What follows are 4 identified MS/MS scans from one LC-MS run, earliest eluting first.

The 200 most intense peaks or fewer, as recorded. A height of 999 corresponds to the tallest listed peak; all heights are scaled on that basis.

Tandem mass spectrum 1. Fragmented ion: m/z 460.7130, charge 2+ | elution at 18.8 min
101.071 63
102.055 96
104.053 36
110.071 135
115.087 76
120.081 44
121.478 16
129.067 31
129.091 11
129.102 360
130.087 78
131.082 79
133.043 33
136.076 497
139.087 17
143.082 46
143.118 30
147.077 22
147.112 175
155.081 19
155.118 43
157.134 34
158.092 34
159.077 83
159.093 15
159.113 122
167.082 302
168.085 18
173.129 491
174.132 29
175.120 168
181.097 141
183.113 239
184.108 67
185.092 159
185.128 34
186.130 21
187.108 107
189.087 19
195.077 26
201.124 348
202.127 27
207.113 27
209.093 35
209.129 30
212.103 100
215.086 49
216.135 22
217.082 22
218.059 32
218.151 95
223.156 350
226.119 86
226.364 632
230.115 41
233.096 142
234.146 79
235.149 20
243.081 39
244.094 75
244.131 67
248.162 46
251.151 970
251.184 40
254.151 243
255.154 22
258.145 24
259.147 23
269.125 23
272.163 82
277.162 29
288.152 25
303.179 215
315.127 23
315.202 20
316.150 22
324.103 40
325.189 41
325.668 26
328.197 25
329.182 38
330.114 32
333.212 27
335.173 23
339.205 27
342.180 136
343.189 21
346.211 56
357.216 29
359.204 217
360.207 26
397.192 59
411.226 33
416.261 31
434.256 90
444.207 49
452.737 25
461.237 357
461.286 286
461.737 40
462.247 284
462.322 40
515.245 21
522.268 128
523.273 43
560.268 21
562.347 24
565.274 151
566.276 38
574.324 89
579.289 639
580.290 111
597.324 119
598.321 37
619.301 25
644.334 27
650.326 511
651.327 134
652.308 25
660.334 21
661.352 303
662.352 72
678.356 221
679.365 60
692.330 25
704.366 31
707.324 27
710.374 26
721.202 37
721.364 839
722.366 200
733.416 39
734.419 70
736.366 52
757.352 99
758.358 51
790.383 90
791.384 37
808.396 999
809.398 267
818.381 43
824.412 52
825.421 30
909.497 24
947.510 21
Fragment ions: 147.112 -> y1, 234.146 -> y2, 333.212 -> y3, 434.256 -> y4, 597.324 -> y5, 757.352 -> y6, 324.103 -> b2, 129.102 -> y1-18, 130.087 -> y1-17, 216.135 -> y2-18, 315.202 -> y3-18, 133.043 -> immonium C(cam), 136.076 -> immonium Y, 235.149 -> y2+i, 758.358 -> y6+i
Peptide: YC[+57.0215]YTVSK
Est. probability: 90%
Order not fixed by the main ion series: none
Apparently also in the isolation window: ISAAGYPSR, 2+, precursor 461.24. Ions: 175.120 -> y1, 201.124 -> b2, 359.204 -> y3, 522.268 -> y4, 579.289 -> y5, 650.326 -> y6, 660.334 -> b7, 721.364 -> y7, 808.396 -> y8

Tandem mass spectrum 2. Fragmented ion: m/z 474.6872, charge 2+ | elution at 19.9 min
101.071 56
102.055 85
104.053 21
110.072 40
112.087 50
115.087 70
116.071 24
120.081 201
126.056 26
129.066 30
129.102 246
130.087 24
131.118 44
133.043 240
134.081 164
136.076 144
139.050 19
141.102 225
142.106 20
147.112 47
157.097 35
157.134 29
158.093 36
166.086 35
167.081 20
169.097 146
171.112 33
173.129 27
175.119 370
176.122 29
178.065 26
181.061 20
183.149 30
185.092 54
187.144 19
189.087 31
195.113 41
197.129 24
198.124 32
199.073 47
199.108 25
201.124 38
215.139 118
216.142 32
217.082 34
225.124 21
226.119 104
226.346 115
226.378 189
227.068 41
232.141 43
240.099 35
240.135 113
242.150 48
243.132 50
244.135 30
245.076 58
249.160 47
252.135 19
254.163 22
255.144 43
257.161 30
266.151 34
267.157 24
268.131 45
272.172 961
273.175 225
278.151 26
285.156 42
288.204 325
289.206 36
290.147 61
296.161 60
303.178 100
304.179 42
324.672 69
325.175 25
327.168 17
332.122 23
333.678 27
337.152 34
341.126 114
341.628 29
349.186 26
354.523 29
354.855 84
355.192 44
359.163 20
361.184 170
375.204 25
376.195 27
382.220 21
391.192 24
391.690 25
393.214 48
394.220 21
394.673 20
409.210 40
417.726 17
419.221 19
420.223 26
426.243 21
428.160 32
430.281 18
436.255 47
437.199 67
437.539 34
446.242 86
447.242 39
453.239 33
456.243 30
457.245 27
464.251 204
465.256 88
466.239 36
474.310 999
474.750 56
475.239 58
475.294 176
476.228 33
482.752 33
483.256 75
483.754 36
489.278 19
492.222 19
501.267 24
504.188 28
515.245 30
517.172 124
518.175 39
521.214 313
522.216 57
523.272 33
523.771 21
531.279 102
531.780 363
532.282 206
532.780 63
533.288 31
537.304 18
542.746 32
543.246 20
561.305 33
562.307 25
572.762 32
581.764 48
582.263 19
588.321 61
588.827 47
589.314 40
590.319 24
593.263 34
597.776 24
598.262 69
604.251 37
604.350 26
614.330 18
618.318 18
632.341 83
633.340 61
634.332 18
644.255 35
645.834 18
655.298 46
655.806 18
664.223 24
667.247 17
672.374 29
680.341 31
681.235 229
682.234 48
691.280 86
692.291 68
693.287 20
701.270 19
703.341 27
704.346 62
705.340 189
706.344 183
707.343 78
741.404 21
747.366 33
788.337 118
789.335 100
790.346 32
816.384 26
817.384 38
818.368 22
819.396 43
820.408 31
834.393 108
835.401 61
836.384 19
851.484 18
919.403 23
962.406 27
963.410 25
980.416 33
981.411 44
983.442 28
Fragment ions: 175.119 -> y1, 290.147 -> y2, 361.184 -> y3, 521.214 -> y4, 341.126 -> y5(2+), 268.131 -> b3, 428.160 -> b4, 158.093 -> y1-17, 504.188 -> y4-17, 664.223 -> y5-17, 332.122 -> y5-18(2+), 240.135 -> a3, 101.071 -> immonium Q, 112.087 -> immonium R-17, 133.043 -> immonium C(cam), 176.122 -> y1+i, 341.628 -> y5(2+)+i, 522.216 -> y4+i
Peptide: [-17.0265]-QGVC[+57.0215]C[+57.0215]ADR
Est. probability: 99%
Order not fixed by the main ion series: Q1-V3
Apparently also in the isolation window: APPPTPAPSGC[+57.0215]DPR, 3+, precursor 473.89. Ions: 169.097 -> b2, 266.151 -> b3, 272.172 -> y2, 464.251 -> b5, 561.305 -> b6, 604.251 -> y5, 632.341 -> b7, 691.280 -> y6, 788.337 -> y7

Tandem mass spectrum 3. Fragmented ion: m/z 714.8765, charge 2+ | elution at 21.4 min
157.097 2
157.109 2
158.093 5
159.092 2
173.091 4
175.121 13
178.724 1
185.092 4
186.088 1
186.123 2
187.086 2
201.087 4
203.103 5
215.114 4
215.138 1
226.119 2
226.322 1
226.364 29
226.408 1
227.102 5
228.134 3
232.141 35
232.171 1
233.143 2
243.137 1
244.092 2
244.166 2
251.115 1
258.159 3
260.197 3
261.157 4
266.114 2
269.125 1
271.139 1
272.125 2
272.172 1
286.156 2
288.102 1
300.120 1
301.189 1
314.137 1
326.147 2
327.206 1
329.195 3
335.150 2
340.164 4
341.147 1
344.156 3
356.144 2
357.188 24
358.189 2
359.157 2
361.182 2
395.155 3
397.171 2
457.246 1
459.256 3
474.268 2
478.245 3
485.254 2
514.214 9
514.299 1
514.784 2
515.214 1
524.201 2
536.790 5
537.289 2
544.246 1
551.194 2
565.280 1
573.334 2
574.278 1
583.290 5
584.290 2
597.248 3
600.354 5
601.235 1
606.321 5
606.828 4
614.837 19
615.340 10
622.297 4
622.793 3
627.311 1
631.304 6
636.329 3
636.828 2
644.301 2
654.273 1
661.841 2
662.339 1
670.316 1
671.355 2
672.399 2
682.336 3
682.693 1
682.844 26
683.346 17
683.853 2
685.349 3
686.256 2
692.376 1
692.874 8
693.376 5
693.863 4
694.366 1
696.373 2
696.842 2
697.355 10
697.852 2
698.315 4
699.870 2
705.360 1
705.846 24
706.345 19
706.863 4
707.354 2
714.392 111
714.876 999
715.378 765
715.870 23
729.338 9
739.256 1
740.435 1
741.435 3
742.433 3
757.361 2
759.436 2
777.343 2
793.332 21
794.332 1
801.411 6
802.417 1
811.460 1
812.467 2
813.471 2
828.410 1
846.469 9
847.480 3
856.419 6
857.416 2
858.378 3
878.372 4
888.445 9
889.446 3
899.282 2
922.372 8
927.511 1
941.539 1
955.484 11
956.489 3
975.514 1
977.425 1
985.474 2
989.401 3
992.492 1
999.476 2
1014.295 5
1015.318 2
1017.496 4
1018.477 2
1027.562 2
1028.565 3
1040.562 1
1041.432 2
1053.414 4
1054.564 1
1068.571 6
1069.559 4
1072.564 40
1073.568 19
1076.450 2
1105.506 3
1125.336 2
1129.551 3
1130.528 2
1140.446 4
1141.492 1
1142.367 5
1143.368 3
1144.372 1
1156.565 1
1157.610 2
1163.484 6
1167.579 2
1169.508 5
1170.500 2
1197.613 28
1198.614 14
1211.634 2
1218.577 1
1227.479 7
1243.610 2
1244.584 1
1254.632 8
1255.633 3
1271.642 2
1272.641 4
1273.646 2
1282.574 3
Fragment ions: 175.121 -> y1, 232.141 -> y2, 361.182 -> y3, 474.268 -> y4, 573.334 -> y5, 672.399 -> y6, 759.436 -> y7, 846.469 -> y8, 975.514 -> y9, 1072.564 -> y10, 536.790 -> y10(2+), 614.837 -> y11(2+), 201.087 -> b2, 357.188 -> b3, 583.290 -> b5, 670.316 -> b6, 856.419 -> b8, 955.484 -> b9, 478.245 -> b9(2+), 1068.571 -> b10, 1197.613 -> b11, 1254.632 -> b12, 157.109 -> y1-18, 158.093 -> y1-17, 215.114 -> y2-17, 344.156 -> y3-17, 457.246 -> y4-17, 1211.634 -> y11-17, 606.321 -> y11-17(2+), 340.164 -> b3-17, 173.091 -> a2, 329.195 -> a3, 714.876 -> parent(2+), 227.102 -> PE internal, 314.137 -> PES internal, 233.143 -> y2+i, 358.189 -> b3+i, 537.289 -> y10(2+)+i, 584.290 -> b5+i, 606.828 -> y11-17(2+)+i, 615.340 -> y11(2+)+i, 715.378 -> parent(2+)+i, 847.480 -> y8+i, 857.416 -> b8+i, 956.489 -> b9+i, 1073.568 -> y10+i, 1198.614 -> b11+i, 1255.633 -> b12+i
Peptide: AERPESSVVLEGR
Est. probability: 99%
Order not fixed by the main ion series: A1-E2

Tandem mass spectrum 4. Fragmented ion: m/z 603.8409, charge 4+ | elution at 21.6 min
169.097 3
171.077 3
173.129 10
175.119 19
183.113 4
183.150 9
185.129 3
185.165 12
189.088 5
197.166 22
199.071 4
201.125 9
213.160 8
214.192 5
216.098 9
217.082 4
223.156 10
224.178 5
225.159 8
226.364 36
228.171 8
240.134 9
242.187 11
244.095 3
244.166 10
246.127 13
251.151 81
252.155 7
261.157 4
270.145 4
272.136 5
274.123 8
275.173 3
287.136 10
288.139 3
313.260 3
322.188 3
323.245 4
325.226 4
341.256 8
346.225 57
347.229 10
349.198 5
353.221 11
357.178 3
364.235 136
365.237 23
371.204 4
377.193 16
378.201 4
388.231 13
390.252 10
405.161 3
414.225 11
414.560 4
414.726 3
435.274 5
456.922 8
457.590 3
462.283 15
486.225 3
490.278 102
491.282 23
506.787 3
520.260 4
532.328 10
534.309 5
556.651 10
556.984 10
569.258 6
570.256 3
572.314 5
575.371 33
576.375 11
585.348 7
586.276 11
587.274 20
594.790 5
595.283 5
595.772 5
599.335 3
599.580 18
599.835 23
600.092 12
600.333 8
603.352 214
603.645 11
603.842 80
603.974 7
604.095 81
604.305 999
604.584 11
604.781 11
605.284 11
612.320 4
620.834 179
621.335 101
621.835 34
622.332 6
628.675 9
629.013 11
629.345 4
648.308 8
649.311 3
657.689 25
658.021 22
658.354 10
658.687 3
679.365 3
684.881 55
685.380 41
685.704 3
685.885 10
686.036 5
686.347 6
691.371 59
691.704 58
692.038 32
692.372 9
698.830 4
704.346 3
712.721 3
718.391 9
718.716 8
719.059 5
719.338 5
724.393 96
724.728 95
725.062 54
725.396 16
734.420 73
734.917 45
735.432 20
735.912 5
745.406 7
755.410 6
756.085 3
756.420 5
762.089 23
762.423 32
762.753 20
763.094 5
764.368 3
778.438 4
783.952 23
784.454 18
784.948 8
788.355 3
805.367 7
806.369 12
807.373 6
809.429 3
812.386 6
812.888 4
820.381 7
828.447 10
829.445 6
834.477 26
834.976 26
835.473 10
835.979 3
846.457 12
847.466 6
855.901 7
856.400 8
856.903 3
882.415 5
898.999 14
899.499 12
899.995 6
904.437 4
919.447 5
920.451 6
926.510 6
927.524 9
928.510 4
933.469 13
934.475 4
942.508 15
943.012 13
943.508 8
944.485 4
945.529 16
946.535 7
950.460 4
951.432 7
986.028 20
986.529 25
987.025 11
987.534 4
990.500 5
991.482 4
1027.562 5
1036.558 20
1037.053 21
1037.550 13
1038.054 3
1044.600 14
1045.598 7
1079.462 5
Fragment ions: 175.119 -> y1, 755.410 -> y7, 506.787 -> y9(2+), 572.314 -> y10(2+), 620.834 -> y11(2+), 414.225 -> y11(3+), 684.881 -> y12(2+), 456.922 -> y12(3+), 734.420 -> y13(2+), 783.952 -> y14(2+), 834.477 -> y15(2+), 556.651 -> y15(3+), 898.999 -> y16(2+), 942.508 -> y17(2+), 628.675 -> y17(3+), 986.028 -> y18(2+), 657.689 -> y18(3+), 1036.558 -> y19(2+), 691.371 -> y19(3+), 724.393 -> y20(3+), 762.089 -> y21(3+), 242.187 -> b2, 341.256 -> b3, 745.406 -> b7, 846.457 -> b8, 945.529 -> b9, 1044.600 -> b10, 612.320 -> y11-17(2+), 224.178 -> b2-18, 225.159 -> b2-17, 323.245 -> b3-18, 828.447 -> b8-18, 927.524 -> b9-18, 928.510 -> b9-17, 1027.562 -> b10-17, 214.192 -> a2, 313.260 -> a3, 599.335 -> parent-18(4+), 599.580 -> parent-17(4+), 603.842 -> parent(4+), 171.077 -> TS-18 internal, 173.129 -> VT-28 internal, 183.113 -> VT-18 internal, 185.165 -> IV-28 internal, 189.088 -> TS internal, 199.071 -> SE-18 internal, 201.125 -> VT internal, 213.160 -> IV internal, 217.082 -> SE internal, 228.171 -> VK internal, 325.226 -> VKP internal, 405.161 -> TSSE internal, 414.560 -> y11(3+)+i, 556.984 -> y15(3+)+i, 599.835 -> parent-17(4+)+i, 604.095 -> parent(4+)+i, 621.335 -> y11(2+)+i, 621.835 -> y11(2+)+2i, 622.332 -> y11(2+)+3i, 629.013 -> y17(3+)+i, 629.345 -> y17(3+)+2i, 658.021 -> y18(3+)+i, 658.354 -> y18(3+)+2i, 658.687 -> y18(3+)+3i, 685.380 -> y12(2+)+i, 685.885 -> y12(2+)+2i, 691.704 -> y19(3+)+i, 692.038 -> y19(3+)+2i, 692.372 -> y19(3+)+3i, 724.728 -> y20(3+)+i, 725.062 -> y20(3+)+2i, 725.396 -> y20(3+)+3i, 734.917 -> y13(2+)+i, 756.420 -> y7+i, 762.423 -> y21(3+)+i, 762.753 -> y21(3+)+2i, 763.094 -> y21(3+)+3i, 784.454 -> y14(2+)+i, 829.445 -> b8-18+i, 834.976 -> y15(2+)+i, 835.473 -> y15(2+)+2i, 835.979 -> y15(2+)+3i, 847.466 -> b8+i, 899.499 -> y16(2+)+i, 899.995 -> y16(2+)+2i, 943.012 -> y17(2+)+i, 943.508 -> y17(2+)+2i, 946.535 -> b9+i, 986.529 -> y18(2+)+i, 987.025 -> y18(2+)+2i, 987.534 -> y18(2+)+3i, 1037.053 -> y19(2+)+i, 1037.550 -> y19(2+)+2i, 1038.054 -> y19(2+)+3i, 1045.598 -> b10+i
Peptide: KIVTSSETVVKPMTRPQAVNAR
Est. probability: 99%
Order not fixed by the main ion series: T14-R15, P16-A21

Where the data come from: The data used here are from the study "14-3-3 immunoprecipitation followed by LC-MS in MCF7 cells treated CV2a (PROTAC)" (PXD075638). The specimen is from Homo sapiens. Proteins were proteolysed with trypsin. Spectra were recorded on Orbitrap Exploris 480 using HCD fragmentation.